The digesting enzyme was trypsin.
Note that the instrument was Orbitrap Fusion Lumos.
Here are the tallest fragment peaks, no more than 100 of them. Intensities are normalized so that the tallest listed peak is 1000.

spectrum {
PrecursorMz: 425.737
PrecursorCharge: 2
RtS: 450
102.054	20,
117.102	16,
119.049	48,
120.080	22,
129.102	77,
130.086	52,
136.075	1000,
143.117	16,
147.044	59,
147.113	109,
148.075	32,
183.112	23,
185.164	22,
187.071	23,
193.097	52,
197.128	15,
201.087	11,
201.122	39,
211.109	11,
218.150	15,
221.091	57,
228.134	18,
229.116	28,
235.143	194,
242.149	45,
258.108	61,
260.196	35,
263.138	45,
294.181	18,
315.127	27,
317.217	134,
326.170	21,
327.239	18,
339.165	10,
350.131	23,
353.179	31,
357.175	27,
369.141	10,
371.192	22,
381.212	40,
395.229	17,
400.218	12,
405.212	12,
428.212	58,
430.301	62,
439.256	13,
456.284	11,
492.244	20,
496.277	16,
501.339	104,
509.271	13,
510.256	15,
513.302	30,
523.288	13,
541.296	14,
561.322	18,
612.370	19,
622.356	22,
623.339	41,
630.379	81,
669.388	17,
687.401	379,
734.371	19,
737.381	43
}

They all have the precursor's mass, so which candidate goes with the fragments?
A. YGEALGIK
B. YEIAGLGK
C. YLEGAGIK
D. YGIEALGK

Answer A: YGEALGIK.

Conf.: 0.99
Annotation: 147.113 = y(1), 260.196 = y(2), 317.217 = y(3), 430.301 = y(4), 501.339 = y(5), 630.379 = y(6), 687.401 = y(7), 221.091 = b(2), 350.131 = b(3), 129.102 = y(1)-18, 130.086 = y(1)-17, 612.370 = y(6)-18, 669.388 = y(7)-18, 193.097 = a(2), 187.071 = int. GE, 201.087 = int. EA, 242.149 = int. ALG, 258.108 = int. GEA, 371.192 = int. GEAL, 102.054 = Imm-E, 136.075 = Imm-Y